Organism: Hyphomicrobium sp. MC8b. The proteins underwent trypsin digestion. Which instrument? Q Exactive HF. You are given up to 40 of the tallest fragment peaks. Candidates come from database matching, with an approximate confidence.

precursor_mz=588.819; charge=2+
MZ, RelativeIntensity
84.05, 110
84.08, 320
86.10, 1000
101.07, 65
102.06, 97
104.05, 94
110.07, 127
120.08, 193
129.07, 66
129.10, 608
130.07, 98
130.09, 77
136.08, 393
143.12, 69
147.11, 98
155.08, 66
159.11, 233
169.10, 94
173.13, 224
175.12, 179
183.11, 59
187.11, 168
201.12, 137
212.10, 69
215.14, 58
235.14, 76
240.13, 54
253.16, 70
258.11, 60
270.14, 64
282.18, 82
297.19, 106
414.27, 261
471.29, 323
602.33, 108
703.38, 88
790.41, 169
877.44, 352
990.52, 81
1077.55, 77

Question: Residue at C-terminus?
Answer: K = lysine.

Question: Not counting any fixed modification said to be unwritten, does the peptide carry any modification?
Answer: Negative.

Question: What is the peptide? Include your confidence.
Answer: VSLSSTMGPGLK
ID confidence: 0.99

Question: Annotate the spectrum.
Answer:
84.08  imm(K-NH3)
86.10  imm(L/I)
104.05  imm(M)
129.10  y1-H2O+
130.09  y1-NH3+
147.11  y1+
155.08  int GP
159.11  a2+
169.10  b2-H2O+
173.13  int SL-CO
183.11  int SL-H2O
187.11  b2+
201.12  int SL
212.10  int GPG
282.18  b3-H2O+
414.27  y4+
471.29  y5+
602.33  y6+
703.38  y7+
790.41  y8+
877.44  y9+
990.52  y10+
1077.55  y11+

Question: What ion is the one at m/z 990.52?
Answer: Ion y10+ is the peak at m/z 990.52: the last 10 residues (LSSTMGPGLK), charge 1+.

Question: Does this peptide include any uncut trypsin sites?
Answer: None were missed.